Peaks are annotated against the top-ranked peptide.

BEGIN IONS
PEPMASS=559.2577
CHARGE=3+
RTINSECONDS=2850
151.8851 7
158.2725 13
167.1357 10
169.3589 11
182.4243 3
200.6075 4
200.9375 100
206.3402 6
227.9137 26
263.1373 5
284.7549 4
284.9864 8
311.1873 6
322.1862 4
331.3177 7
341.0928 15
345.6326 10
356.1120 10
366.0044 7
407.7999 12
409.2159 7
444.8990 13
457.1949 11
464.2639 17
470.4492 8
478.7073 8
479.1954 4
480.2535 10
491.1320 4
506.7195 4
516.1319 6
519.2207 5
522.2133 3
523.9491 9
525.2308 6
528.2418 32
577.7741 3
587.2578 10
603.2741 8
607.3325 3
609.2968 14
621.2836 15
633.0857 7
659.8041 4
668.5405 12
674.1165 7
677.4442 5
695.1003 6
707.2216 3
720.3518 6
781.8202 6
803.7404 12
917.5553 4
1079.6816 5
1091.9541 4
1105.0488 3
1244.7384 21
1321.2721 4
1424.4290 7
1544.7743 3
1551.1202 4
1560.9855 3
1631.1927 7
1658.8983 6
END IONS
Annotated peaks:
  322.19 y2 +FR
  409.22 y3 +S
  480.25 y4 +A
  609.30 y5 +E
  478.71 y8++ +ESM
  528.24 y9++ +V
  577.77 y10++ +V
  522.21 b5
  621.28 b6 +V
  720.35 b7 +V
  603.27 b6-H2O
Candidates, best first:
1. GSVDYVVESMEASFR (near certain)
Error: -2.8 ppm
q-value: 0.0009
From protein: Translocon-associated protein subunit alpha (778461, A0A8R2QW39)
Protein's organism: Bombyx mori

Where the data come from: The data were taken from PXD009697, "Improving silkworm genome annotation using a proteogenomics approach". Organism: Bombyx mori. Proteolytic enzyme: trypsin. Spectra were acquired on LTQ Orbitrap.